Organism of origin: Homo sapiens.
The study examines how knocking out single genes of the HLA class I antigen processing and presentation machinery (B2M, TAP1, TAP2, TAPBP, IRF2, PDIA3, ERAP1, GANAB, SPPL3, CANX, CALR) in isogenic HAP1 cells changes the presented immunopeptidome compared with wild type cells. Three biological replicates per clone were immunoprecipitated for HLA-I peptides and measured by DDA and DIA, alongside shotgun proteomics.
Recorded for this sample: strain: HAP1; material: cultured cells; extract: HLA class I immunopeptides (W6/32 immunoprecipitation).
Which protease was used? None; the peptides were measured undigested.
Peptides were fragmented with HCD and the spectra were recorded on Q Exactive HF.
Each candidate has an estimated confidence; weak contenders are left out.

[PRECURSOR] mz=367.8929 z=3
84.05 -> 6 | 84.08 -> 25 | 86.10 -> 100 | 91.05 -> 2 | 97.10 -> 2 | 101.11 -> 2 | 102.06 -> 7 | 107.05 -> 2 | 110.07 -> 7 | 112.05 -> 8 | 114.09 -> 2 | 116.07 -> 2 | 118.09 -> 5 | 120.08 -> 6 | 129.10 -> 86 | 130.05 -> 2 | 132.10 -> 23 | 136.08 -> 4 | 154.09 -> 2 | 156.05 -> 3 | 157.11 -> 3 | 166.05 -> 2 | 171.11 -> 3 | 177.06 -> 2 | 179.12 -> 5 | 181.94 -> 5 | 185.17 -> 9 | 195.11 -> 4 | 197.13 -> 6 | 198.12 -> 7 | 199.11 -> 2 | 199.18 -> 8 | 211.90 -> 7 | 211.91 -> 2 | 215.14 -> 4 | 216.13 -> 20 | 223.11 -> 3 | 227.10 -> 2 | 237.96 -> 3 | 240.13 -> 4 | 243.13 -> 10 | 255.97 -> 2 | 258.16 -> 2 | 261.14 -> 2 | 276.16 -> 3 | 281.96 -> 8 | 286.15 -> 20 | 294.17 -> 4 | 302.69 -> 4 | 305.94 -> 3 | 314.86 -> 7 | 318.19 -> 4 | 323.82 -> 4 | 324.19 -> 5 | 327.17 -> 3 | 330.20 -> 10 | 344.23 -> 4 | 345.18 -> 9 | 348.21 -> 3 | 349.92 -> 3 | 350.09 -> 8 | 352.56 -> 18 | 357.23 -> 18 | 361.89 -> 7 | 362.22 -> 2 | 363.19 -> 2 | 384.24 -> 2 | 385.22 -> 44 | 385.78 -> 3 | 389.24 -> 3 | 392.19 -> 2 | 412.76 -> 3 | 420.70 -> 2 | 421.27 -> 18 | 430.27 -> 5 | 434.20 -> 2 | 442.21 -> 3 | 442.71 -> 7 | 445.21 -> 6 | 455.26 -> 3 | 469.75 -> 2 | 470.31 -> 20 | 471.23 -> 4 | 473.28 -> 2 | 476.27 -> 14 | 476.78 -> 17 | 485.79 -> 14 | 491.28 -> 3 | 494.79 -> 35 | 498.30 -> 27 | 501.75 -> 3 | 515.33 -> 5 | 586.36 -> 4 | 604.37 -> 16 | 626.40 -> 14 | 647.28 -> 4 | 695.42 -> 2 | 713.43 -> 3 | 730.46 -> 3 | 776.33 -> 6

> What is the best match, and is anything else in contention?
REVLKSKEL [99%]

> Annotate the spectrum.
84.05: imm(E-H2O) | 84.08: imm(K-NH3) | 86.10: imm(L/I) | 101.11: imm(K) | 102.06: imm(E) | 114.09: y1-H2O | 132.10: y1 | 198.12: int KS-H2O | 216.13: int KS | 243.13: y2-H2O | 258.16: a2 | 261.14: y2 | 286.15: b2 | 294.17: y5-NH3++ | 302.69: y5++ | 327.17: int SKE-H2O | 344.23: int KSK | 345.18: int SKE | 348.21: b6-H2O++ | 361.89: parent-H2O+++ | 362.22: parent-NH3+++ | 385.22: b3 | 389.24: y3 | 412.76: b7-NH3++ | 421.27: b7++ | 470.31: a4 | 473.28: int KSKE | 476.27: y4 | 476.78: b8-H2O++ | 485.79: b8++ | 498.30: b4 | 586.36: y5-H2O | 604.37: y5 | 626.40: b5 | 695.42: b6-H2O | 713.43: b6

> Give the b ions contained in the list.
b2, b3, b4, b5, b6, b7 and b8.

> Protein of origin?
Bifunctional methylenetetrahydrofolate dehydrogenase/cyclohydrolase, mitochondrial (MTHFD2, P13995), residues 337 to 345.

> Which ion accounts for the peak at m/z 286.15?
The ion b2 gives the peak at m/z 286.15; it corresponds to the first 2 residues (RE), charge 1+.